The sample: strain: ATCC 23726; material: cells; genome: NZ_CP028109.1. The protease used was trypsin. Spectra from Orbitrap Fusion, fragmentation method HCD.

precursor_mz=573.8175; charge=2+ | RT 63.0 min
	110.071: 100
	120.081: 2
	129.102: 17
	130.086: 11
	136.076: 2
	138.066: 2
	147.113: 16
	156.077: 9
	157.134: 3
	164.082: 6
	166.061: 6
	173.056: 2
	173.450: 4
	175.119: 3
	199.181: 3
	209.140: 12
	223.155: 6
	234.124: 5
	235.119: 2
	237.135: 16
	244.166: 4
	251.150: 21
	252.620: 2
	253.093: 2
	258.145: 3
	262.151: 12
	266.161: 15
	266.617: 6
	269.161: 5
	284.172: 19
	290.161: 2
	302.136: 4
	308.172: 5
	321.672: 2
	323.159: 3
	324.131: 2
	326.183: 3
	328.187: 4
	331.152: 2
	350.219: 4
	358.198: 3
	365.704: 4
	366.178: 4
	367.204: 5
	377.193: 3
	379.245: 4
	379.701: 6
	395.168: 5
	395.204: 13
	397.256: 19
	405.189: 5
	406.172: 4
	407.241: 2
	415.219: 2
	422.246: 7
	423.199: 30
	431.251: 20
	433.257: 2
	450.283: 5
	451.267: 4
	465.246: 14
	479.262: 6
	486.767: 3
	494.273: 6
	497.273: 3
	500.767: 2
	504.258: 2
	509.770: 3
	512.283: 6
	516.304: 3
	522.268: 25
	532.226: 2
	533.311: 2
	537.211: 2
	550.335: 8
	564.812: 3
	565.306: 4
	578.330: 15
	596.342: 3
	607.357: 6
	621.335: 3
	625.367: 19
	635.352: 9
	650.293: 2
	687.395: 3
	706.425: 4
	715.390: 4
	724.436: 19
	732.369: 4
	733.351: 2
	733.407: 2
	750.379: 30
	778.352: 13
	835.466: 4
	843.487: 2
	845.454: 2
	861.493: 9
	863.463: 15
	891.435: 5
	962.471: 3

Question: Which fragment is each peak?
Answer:
147.113: y1+ +K
284.172: y2+ +H
397.256: y3+ +L
512.283: y4+ +D
625.367: y5+ +I
724.436: y6+ +V
861.493: y7+ +H
431.251: y7++
516.304: y9++ +GI
173.056: b2+ +N(deam)G
423.199: b4+ +IH
522.268: b5+ +V
635.352: b6+ +I
750.379: b7+ +D
863.463: b8+ +L
500.767: b9++ +H
129.102: y1-H2O+
130.086: y1-NH3+
266.161: y2-H2O+
379.245: y3-H2O+
494.273: y4-H2O+
607.357: y5-H2O+
706.425: y6-H2O+
843.487: y7-H2O+
422.246: y7-H2O++
405.189: b4-H2O+
406.172: b4-NH3+
504.258: b5-H2O+
732.369: b7-H2O+
733.351: b7-NH3+
845.454: b8-H2O+
258.145: a3+
395.204: a4+
835.466: a8+
564.812: prec-H2O++
565.306: prec-NH3++
209.140: internal-HV-CO
223.155: internal-IH-CO
237.135: internal-HV
251.150: internal-IH
308.172: internal-GIH
328.187: internal-VID
350.219: internal-IHV
366.178: internal-DLH
407.241: internal-GIHV
465.246: internal-HVID
479.262: internal-IDLH
110.071: immonium H

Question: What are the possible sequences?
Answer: N(deam)GIHVIDLHK, secure

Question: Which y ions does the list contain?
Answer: y1, y2, y3, y4, y5, y6, y7 and y9.

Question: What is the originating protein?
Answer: Small ribosomal subunit protein uS2 (rpsB, Q8RIH7), residues 36 to 45.

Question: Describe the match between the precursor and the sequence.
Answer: The mass error is +1.0 ppm, as the calculated m/z is 573.8169.